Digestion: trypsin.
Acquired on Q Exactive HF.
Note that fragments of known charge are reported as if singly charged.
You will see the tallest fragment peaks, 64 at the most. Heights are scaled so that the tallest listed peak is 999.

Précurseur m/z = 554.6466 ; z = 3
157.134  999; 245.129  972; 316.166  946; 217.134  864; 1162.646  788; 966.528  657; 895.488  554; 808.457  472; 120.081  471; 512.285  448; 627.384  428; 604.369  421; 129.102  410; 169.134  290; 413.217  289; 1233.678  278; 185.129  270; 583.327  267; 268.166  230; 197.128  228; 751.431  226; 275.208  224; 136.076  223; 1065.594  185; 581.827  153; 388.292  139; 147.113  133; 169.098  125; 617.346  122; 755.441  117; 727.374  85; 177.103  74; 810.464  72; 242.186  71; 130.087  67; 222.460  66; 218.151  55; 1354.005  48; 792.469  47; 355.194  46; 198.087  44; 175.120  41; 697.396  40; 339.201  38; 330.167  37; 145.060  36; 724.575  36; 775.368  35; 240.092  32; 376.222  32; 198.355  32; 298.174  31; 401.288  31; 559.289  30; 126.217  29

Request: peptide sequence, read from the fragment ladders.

Precursor neutral mass is 1660.918 Da (m/z 554.6466, charge state 3+).

Reading the y ions from the C-terminus, with water plus a proton (19.018) as the start:
y1 147.113: +128.095 = K
y2 275.208: +128.095 = K
y3 388.292: +113.084 = L/I
y5 604.369: +216.077 = a gap that fits D + T, or E + S (order open)
y6 751.431: +147.062 = F
y7 808.457: +57.026 = G
y8 895.488: +87.031 = S
y9 966.528: +71.040 = A
y10 1065.594: +99.066 = V
y11 1162.646: +97.052 = P
y12 1233.678: +71.032 = A
How far from the last y ion to MH+? 428.25 = an unread stretch

So far the sequence reads {428.25}APVASGF{216.077}LKK, with masses in place of the unread parts. Leu and Ile weigh the same, so both are written L.

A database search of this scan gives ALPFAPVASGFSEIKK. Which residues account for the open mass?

- ALPF: calculated 428.242, observed 428.25
- SE: calculated 216.075, observed 216.077
Peptide mass: 1660.919 Da (calculated).

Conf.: secure, 99%
Labelled peaks:
120.08: imm(F)
129.10: y1-H2O
130.09: y1-NH3
145.06: int(SG)
147.11: y1
157.13: a2
169.10: int(AP)
169.13: int(PV-CO)
185.13: b2
197.13: int(PV)
217.13: int(PF-CO)
242.19: int(IK)
245.13: int(PF)
268.17: int(APV)
275.21: y2
316.17: int(PFA)
330.17: int(SEI)
339.20: int(APVA)
376.22: y6++
388.29: y3
413.22: int(PFAP)
512.29: int(PFAPV)
559.29: int(PVASGF)
581.83: y11++
583.33: int(PFAPVA)
604.37: y5
617.35: y12++
751.43: y6
808.46: y7
895.49: y8
966.53: y9
1065.59: y10
1162.65: y11
1233.68: y12